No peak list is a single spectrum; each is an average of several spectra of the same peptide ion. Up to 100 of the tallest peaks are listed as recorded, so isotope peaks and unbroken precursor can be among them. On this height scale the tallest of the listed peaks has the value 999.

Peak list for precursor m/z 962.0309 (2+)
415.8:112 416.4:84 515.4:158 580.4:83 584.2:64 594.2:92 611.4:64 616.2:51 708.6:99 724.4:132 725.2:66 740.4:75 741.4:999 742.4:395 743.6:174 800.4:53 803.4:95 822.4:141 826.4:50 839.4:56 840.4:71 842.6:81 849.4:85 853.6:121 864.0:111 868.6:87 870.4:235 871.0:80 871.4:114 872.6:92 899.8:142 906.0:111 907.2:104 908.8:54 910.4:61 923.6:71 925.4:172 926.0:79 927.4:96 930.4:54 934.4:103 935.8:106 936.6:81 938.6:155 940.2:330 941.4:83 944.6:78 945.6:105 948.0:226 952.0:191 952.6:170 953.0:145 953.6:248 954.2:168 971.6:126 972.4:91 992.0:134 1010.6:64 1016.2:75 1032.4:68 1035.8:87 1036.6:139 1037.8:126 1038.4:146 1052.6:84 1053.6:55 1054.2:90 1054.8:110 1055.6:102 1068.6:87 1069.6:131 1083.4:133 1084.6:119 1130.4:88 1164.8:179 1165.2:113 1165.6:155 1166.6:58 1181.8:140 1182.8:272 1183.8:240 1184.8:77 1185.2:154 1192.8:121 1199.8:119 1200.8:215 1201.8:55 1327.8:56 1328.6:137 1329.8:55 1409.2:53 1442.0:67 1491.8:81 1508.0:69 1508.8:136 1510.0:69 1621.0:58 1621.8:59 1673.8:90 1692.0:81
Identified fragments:
mz,ion
416.4,y4
515.4,y5
741.4,y7
870.4,y8
971.6,y9
1199.8,y11
1327.8,y12
724.4,b6
839.4,b7
952.6,b8
1182.8,b10
1508.0,b13
1621.0,b14
1692.0,b15
822.4,b7-17
1036.6,b9-17
1164.8,b10-18
742.4,y7 13C
972.4,y9 13C
1183.8,b10 13C
1621.8,b14 13C
Top hit: IQQLLQDLTEPEVLAGR
Posterior probability: 0.99
Calculated mass: 1922.0473 Da; Share of listed intensity explained: 32%; Protein match: RAB7A-interacting MON1-CCZ1 complex subunit 1 (rimoc1, A8Y5U1); Location: 94-110; Protein's organism: Danio rerio

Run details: The origin of the sample is Danio rerio. These are CID spectra. Low-resolution MS/MS; allow 0.5 m/z on fragment masses.